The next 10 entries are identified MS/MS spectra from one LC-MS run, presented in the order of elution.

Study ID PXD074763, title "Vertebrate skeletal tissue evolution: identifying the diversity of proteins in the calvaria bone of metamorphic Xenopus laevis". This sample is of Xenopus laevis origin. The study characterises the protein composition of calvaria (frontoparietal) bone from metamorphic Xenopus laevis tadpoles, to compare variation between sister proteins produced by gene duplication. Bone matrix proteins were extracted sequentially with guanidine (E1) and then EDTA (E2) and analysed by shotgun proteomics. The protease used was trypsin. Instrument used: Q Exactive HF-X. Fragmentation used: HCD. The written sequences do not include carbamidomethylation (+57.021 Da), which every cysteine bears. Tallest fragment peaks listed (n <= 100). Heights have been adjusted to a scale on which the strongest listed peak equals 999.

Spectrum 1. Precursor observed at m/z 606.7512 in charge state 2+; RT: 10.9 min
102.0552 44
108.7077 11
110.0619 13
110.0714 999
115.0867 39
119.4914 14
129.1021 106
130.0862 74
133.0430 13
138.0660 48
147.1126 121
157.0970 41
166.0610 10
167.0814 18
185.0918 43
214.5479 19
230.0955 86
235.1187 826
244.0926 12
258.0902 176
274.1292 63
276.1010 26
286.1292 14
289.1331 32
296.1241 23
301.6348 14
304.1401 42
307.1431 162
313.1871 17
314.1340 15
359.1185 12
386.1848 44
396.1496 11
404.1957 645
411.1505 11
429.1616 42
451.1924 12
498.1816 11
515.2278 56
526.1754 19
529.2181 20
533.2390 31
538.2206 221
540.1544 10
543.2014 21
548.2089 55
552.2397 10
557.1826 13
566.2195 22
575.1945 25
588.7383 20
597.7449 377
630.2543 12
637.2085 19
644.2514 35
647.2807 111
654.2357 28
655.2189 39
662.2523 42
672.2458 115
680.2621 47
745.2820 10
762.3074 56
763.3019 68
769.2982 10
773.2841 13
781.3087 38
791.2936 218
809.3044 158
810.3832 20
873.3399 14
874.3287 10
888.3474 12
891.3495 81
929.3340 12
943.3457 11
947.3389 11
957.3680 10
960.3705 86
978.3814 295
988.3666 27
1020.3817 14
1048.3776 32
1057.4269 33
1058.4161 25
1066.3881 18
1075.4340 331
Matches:
- HPSEDNEPCK, 99%
Annotation: 102.0552 [immonium E]; 110.0714 [immonium H]; 129.1021 [y1-18]; 130.0862 [y1-17]; 133.0430 [immonium C(cam)]; 147.1126 [y1]; 157.0970 [PS-28 internal]; 167.0814 [PS-18 internal]; 185.0918 [PS internal]; 230.0955 [PC-28 internal]; 235.1187 [b2]; 244.0926 [NE internal]; 258.0902 [PC internal]; 289.1331 [y2-18]; 296.1241 [PSE-18 internal]; 304.1401 [b3-18]; 307.1431 [y2]; 314.1340 [PSE internal]; 359.1185 [EDN internal]; 386.1848 [y3-18]; 396.1496 [b7-18^2]; 404.1957 [y3]; 429.1616 [PSED internal]; 451.1924 [b4]; 515.2278 [y4-18]; 529.2181 [y9-18^2]; 533.2390 [y4]; 538.2206 [y9^2]; 543.2014 [PSEDN internal]; 548.2089 [b5-18]; 566.2195 [b5]; 597.7449 [parent-18^2]; 630.2543 [y5-17]; 647.2807 [y5]; 662.2523 [b6-18]; 672.2458 [PSEDNE internal]; 680.2621 [b6]; 745.2820 [y6-17]; 762.3074 [y6]; 781.3087 [a7]; 791.2936 [b7-18]; 809.3044 [b7]; 873.3399 [y7-18]; 874.3287 [y7-17]; 888.3474 [b8-18]; 891.3495 [y7]; 960.3705 [y8-18]; 978.3814 [y8]; 1048.3776 [b9-18]; 1057.4269 [y9-18]; 1058.4161 [y9-17]; 1066.3881 [b9]; 1075.4340 [y9]

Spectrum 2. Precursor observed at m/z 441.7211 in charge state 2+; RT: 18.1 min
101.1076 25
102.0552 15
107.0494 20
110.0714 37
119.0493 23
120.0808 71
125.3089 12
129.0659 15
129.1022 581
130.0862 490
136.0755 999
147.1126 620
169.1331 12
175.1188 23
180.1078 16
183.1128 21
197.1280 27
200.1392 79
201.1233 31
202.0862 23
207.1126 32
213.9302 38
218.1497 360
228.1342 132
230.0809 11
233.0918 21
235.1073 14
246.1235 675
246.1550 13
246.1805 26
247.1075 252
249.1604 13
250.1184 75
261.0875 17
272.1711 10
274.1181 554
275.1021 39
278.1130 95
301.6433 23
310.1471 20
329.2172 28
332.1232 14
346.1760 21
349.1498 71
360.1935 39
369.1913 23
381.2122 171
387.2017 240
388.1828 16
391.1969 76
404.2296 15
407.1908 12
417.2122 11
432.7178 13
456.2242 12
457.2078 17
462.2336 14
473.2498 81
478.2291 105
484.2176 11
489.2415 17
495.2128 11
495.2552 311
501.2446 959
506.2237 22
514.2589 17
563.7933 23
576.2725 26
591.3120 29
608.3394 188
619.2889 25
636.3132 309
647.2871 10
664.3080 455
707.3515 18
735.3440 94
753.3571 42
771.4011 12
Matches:
- [-17.0265]-QYINYAK, 99%
Annotation: 101.1076 [immonium K]; 129.1022 [y1-18]; 130.0862 [y1-17]; 136.0755 [immonium Y]; 147.1126 [y1]; 200.1392 [y2-18]; 201.1233 [y2-17]; 207.1126 [YA-28 internal]; 218.1497 [y2]; 228.1342 [IN internal]; 235.1073 [YA internal]; 247.1075 [a2]; 250.1184 [NY-28 internal]; 275.1021 [b2]; 278.1130 [NY internal]; 349.1498 [NYA internal]; 360.1935 [a3]; 381.2122 [y3]; 388.1828 [b3]; 391.1969 [YIN internal]; 432.7178 [parent-18^2]; 462.2336 [INYA internal]; 478.2291 [y4-17]; 484.2176 [b4-18]; 495.2552 [y4]; 591.3120 [y5-17]; 608.3394 [y5]; 647.2871 [b5-18]; 771.4011 [y6]

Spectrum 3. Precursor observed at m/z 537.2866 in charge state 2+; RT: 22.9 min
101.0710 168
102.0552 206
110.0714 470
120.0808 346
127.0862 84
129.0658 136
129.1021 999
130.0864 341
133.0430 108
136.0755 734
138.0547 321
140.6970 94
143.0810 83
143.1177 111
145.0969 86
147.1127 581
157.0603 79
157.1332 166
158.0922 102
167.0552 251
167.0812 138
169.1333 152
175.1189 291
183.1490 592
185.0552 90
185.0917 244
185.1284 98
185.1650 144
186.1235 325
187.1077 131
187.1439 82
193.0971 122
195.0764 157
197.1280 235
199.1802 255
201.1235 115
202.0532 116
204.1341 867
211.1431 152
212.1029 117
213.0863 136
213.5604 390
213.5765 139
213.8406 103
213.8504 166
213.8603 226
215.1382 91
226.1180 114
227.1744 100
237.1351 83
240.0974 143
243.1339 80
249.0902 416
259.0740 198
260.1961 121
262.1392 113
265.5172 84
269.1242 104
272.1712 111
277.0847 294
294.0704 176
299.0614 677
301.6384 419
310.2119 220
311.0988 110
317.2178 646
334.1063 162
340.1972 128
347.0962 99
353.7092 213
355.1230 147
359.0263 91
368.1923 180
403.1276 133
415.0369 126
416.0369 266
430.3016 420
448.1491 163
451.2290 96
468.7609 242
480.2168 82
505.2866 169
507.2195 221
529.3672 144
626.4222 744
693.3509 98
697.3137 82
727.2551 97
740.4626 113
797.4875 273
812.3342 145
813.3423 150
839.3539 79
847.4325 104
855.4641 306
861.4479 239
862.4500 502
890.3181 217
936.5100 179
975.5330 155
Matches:
- M[+15.9949]EGNPVILGK, 99%
Annotation: 102.0552 [immonium E]; 129.1021 [y1-18]; 130.0864 [y1-17]; 147.1127 [y1]; 186.1235 [y2-18]; 187.1077 [y2-17]; 204.1341 [y2]; 213.0863 [b2-64]; 249.0902 [a2]; 259.0740 [b2-18]; 269.1242 [GNP internal]; 277.0847 [b2]; 310.2119 [PVI internal]; 317.2178 [y3]; 334.1063 [b3]; 368.1923 [GNPV internal]; 430.3016 [y4]; 448.1491 [b4]; 505.2866 [parent-64^2]; 529.3672 [y5]; 626.4222 [y6]; 693.3509 [b7-64]; 740.4626 [y7]; 797.4875 [y8]

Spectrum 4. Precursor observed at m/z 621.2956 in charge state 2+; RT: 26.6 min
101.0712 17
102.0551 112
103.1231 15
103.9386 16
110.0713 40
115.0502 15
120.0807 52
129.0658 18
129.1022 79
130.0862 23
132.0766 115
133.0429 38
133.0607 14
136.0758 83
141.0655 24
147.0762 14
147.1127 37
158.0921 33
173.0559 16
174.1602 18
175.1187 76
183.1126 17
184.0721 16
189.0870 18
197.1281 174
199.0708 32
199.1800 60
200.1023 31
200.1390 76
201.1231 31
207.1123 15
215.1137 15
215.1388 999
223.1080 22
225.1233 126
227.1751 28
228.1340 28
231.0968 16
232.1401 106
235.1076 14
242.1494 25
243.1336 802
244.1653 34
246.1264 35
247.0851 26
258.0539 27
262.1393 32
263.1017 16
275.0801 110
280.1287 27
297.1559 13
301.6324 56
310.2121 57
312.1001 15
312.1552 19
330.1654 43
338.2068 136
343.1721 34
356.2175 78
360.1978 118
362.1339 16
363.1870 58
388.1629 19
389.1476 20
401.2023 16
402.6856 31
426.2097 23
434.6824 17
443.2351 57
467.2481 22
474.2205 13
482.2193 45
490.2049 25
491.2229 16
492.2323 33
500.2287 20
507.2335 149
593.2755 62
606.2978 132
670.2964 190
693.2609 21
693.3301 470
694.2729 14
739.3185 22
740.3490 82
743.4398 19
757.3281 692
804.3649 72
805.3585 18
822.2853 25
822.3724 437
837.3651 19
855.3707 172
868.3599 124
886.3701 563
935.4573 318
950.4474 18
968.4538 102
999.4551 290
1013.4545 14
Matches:
- ELLESYM[+15.9949]QGR, 99%
Annotation: 101.0712 [immonium Q]; 102.0551 [a1]; 136.0758 [immonium Y]; 158.0921 [y1-17]; 175.1187 [y1]; 199.1800 [LL-28 internal]; 215.1137 [y2-17]; 215.1388 [a2]; 225.1233 [b2-18]; 227.1751 [LL internal]; 232.1401 [y2]; 243.1336 [b2]; 312.1552 [LES-18 internal]; 330.1654 [LES internal]; 338.2068 [b3-18]; 343.1721 [y3-17]; 356.2175 [b3]; 360.1978 [y3]; 434.6824 [y7-18^2]; 443.2351 [y4-64]; 467.2481 [b4-18]; 490.2049 [y4-17]; 491.2229 [y8-18^2]; 500.2287 [y8^2]; 507.2335 [y4]; 606.2978 [y5-64]; 670.2964 [y5]; 693.3301 [y6-64]; 739.3185 [y6-18]; 757.3281 [y6]; 822.3724 [y7-64]; 868.3599 [y7-18]; 886.3701 [y7]; 935.4573 [y8-64]; 999.4551 [y8]

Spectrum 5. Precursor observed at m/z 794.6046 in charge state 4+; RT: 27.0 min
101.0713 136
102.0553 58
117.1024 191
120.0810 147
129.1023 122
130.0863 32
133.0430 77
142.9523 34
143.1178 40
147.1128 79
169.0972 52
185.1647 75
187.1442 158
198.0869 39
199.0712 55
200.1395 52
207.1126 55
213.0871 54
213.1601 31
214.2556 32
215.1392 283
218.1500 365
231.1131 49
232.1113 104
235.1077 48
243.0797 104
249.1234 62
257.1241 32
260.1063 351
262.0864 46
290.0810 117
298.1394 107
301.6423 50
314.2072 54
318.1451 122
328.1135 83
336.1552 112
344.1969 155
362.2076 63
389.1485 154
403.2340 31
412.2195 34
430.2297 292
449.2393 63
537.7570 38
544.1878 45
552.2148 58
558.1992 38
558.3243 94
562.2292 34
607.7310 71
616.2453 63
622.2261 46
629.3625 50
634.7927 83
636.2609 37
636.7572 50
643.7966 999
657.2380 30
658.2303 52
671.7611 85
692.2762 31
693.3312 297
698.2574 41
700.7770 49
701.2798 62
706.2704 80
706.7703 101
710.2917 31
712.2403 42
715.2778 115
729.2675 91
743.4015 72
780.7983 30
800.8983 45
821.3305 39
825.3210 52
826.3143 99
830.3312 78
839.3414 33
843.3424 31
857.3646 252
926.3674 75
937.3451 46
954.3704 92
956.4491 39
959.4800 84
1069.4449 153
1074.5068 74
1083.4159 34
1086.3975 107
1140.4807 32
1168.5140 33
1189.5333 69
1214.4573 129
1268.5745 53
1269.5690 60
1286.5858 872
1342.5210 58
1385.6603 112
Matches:
- VCEPSHDTCQQSFTIVPDDSENAKPDAK, 99%
Annotation: 101.0713 [immonium Q]; 102.0553 [immonium E]; 120.0810 [immonium F]; 129.1023 [y1-18]; 130.0863 [y1-17]; 133.0430 [immonium C(cam)]; 147.1128 [y1]; 185.1647 [IV-28 internal]; 187.1442 [TI-28 internal]; 200.1395 [y2-18]; 207.1126 [SF-28 internal]; 213.0871 [PD internal]; 213.1601 [IV internal]; 215.1392 [TI internal]; 218.1500 [y2]; 231.1131 [FT-18 internal]; 232.1113 [a2]; 235.1077 [SF internal]; 249.1234 [FT internal]; 257.1241 [QQ internal]; 260.1063 [b2]; 262.0864 [TC internal]; 290.0810 [CE internal]; 314.2072 [TIV internal]; 318.1451 [SFT-18 internal]; 328.1135 [PDD internal]; 336.1552 [SFT internal]; 344.1969 [FTI-18 internal]; 362.2076 [FTI internal]; 389.1485 [b3]; 412.2195 [y4-18]; 430.2297 [y4]; 449.2393 [SFTI internal]; 537.7570 [y10^2]; 544.1878 [PDDSE internal]; 558.3243 [y5]; 607.7310 [b10^2]; 629.3625 [y6]; 634.7927 [y12-18^2]; 643.7966 [y12^2]; 658.2303 [PDDSEN internal]; 671.7611 [b11^2]; 692.2762 [b6-18]; 693.3312 [y13^2]; 698.2574 [PSHDTC internal]; 706.2704 [b12-18^2]; 706.7703 [b12-17^2]; 710.2917 [b6]; 715.2778 [b12^2]; 743.4015 [y7]; 825.3210 [b7]; 830.3312 [b14-18^2]; 839.3414 [b14^2]; 926.3674 [b8]; 959.4800 [y9]; 1074.5068 [y10]; 1086.3975 [b9]; 1189.5333 [y11]; 1214.4573 [b10]; 1268.5745 [y12-18]; 1269.5690 [y12-17]; 1286.5858 [y12]; 1342.5210 [b11]; 1385.6603 [y13]

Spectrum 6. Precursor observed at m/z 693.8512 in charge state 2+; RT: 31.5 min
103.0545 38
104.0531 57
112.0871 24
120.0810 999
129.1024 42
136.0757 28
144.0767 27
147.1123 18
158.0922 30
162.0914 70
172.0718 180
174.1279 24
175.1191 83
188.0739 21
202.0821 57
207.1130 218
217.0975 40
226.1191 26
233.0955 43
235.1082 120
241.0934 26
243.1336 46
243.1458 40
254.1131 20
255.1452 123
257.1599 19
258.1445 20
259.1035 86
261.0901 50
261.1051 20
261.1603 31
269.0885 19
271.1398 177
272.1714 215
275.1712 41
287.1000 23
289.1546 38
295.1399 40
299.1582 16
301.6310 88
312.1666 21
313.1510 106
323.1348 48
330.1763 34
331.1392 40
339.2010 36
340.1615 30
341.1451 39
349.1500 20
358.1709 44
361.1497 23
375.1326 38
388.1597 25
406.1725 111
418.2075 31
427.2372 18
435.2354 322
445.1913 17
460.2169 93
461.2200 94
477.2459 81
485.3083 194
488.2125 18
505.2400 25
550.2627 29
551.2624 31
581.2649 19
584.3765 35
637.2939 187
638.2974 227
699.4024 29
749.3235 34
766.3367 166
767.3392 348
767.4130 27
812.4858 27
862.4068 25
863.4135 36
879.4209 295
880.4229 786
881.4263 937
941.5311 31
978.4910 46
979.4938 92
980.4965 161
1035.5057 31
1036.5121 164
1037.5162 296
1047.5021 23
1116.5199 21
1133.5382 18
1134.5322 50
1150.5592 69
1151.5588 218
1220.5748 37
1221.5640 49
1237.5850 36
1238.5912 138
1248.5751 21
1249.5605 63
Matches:
- MENAELDVPIQK, 90%
Annotation: 104.0531 [immonium M]; 129.1024 [y1-18]; 147.1123 [y1]; 233.0955 [a2]; 257.1599 [y2-18]; 258.1445 [y2-17]; 261.0901 [b2]; 275.1712 [y2]; 375.1326 [b3]; 485.3083 [y4]; 584.3765 [y5]; 699.4024 [y6]; 812.4858 [y7]; 941.5311 [y8]
Probable second peptide in the scan: FSNGVLESDYPR, charge 2, m/z 692.33; its peaks: 175.1191 [y1]; 235.1082 [b2]; 272.1714 [y2]; 349.1500 [b3]; 406.1725 [b4]; 435.2354 [y3]; 505.2400 [b5]; 550.2627 [y4]; 637.2939 [y5]; 766.3367 [y6]; 879.4209 [y7]; 978.4910 [y8]; 1035.5057 [y9]

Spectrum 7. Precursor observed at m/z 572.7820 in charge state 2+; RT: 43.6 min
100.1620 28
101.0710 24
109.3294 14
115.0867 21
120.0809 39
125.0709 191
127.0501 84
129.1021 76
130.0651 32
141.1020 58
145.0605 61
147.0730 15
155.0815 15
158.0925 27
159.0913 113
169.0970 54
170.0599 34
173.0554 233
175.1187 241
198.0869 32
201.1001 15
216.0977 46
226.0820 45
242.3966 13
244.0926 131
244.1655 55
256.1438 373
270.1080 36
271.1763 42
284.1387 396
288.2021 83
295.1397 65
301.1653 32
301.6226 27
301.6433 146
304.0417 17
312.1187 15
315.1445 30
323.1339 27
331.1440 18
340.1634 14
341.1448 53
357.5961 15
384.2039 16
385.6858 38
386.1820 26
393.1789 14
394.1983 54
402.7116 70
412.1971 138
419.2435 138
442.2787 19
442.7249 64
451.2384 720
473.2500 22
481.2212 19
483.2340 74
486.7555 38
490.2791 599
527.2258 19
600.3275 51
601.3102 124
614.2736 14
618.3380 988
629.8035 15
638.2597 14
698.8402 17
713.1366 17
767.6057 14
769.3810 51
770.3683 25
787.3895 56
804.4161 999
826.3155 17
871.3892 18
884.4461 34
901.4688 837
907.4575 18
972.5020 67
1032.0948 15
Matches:
- GDAPWQAMLR, 99%
Annotation: 101.0710 [immonium Q]; 141.1020 [AP-28 internal]; 145.0605 [a2]; 158.0925 [y1-17]; 159.0913 [immonium W]; 169.0970 [AP internal]; 173.0554 [b2]; 175.1187 [y1]; 216.0977 [a3]; 226.0820 [b3-18]; 244.0926 [b3]; 256.1438 [PW-28 internal]; 271.1763 [y2-17]; 284.1387 [PW internal]; 288.2021 [y2]; 315.1445 [WQ internal]; 323.1339 [b4-18]; 331.1440 [QAM internal]; 341.1448 [b4]; 386.1820 [WQA internal]; 394.1983 [y6-17^2]; 402.7116 [y6^2]; 412.1971 [PWQ internal]; 419.2435 [y3]; 442.7249 [y7-17^2]; 451.2384 [y7^2]; 473.2500 [y4-17]; 483.2340 [APWQ internal]; 486.7555 [y8^2]; 490.2791 [y4]; 527.2258 [b5]; 601.3102 [y5-17]; 614.2736 [PWQAM internal]; 618.3380 [y5]; 638.2597 [b6-17]; 787.3895 [y6-17]; 804.4161 [y6]; 884.4461 [y7-17]; 901.4688 [y7]; 972.5020 [y8]

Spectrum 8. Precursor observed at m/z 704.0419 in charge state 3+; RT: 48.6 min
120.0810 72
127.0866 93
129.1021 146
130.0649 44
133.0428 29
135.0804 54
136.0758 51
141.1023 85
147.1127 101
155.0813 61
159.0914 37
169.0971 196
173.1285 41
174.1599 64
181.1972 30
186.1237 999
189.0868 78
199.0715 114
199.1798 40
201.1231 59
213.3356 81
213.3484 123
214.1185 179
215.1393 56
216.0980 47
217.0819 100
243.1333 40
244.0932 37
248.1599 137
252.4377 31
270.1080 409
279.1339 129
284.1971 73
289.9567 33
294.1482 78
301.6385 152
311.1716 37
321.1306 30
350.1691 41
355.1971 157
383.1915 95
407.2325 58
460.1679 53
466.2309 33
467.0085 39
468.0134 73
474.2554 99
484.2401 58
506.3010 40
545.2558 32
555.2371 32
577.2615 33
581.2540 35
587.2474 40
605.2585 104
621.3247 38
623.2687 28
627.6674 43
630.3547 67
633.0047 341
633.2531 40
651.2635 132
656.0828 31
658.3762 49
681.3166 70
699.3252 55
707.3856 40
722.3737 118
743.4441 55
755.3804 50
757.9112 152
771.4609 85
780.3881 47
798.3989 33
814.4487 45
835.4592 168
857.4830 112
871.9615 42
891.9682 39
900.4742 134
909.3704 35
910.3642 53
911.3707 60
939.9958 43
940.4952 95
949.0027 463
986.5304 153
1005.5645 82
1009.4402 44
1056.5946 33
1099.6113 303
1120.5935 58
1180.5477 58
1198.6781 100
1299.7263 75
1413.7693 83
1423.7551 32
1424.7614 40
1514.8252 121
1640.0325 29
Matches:
- NVPGDITNTVLENLRPETK, 99%
Annotation: 127.0866 [PG-28 internal]; 129.1021 [y1-18]; 147.1127 [y1]; 155.0813 [PG internal]; 173.1285 [TV-28 internal]; 186.1237 [a2]; 201.1231 [TV internal]; 214.1185 [b2]; 215.1393 [IT internal]; 216.0980 [TN internal]; 243.1333 [LE internal]; 244.0932 [EN internal]; 248.1599 [y2]; 270.1080 [PGD internal]; 294.1482 [b3-17]; 311.1716 [b3]; 383.1915 [PGDI internal]; 474.2554 [y4]; 484.2401 [PGDIT internal]; 630.3547 [y5]; 633.0047 [y17^3]; 707.3856 [y12^2]; 743.4441 [y6]; 757.9112 [y13^2]; 814.4487 [y14^2]; 857.4830 [y7]; 871.9615 [y15^2]; 891.9682 [y16-17^2]; 900.4742 [y16^2]; 939.9958 [y17-18^2]; 940.4952 [y17-17^2]; 949.0027 [y17^2]; 986.5304 [y8]; 1099.6113 [y9]; 1198.6781 [y10]; 1299.7263 [y11]; 1413.7693 [y12]; 1514.8252 [y13]
Probable second peptide in the scan: DTADGILTDVIM[+15.9949]K, charge 2, m/z 704.35; its peaks: 217.0819 [b2]; 407.2325 [y3]; 460.1679 [b5]; 506.3010 [y4]; 621.3247 [y5]; 722.3737 [y6]; 835.4592 [y7]; 1005.5645 [y9]; 1120.5935 [y10]

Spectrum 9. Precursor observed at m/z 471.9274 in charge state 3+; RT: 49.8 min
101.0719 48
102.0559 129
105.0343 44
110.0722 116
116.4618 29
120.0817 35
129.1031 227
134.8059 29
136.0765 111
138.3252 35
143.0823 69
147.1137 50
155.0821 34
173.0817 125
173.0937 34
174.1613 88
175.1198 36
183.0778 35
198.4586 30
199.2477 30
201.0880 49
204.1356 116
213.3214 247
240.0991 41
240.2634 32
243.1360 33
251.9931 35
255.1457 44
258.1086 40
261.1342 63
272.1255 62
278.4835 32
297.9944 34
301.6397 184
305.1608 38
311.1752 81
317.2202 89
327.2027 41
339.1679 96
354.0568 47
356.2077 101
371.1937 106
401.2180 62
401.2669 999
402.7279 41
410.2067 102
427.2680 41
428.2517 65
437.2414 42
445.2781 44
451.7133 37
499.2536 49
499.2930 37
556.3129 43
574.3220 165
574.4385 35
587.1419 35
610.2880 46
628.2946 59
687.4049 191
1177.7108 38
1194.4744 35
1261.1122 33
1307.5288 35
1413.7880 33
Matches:
- EAGVAAEVLEQLGK, 90%
Annotation: 101.0719 [immonium Q]; 102.0559 [a1]; 129.1031 [y1-18]; 147.1137 [y1]; 173.0937 [a2]; 183.0778 [b2-18]; 201.0880 [b2]; 204.1356 [y2]; 240.0991 [b3-18]; 258.1086 [b3]; 272.1255 [AAE internal]; 317.2202 [y3]; 339.1679 [b4-18]; 371.1937 [LEQ internal]; 410.2067 [b5-18]; 427.2680 [y4-18]; 428.2517 [y4-17]; 445.2781 [y4]; 499.2536 [b6]; 556.3129 [y5-18]; 574.3220 [y5]; 610.2880 [b7-18]; 628.2946 [b7]; 687.4049 [y6]

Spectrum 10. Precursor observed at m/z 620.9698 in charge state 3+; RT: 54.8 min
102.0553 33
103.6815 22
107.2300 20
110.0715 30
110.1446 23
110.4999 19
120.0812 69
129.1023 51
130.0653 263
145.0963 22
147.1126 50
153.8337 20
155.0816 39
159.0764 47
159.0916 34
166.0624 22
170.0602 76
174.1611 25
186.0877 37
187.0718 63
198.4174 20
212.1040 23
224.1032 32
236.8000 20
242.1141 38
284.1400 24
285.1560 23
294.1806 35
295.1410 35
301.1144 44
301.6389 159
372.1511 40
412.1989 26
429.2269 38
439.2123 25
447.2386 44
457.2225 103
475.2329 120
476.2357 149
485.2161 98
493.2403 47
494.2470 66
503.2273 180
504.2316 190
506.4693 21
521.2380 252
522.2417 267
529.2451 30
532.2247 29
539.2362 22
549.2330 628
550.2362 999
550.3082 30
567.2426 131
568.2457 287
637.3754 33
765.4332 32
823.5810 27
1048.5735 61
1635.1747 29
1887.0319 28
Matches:
- GENAEPGSAPWQVMLFK, 90%
Annotation: 102.0553 [immonium E]; 120.0812 [immonium F]; 129.1023 [y1-18]; 147.1126 [y1]; 159.0764 [a2]; 159.0916 [immonium W]; 187.0718 [b2]; 294.1806 [y2]; 301.1144 [b3]; 372.1511 [b4]; 637.3754 [y5]; 765.4332 [y6]; 1048.5735 [y8]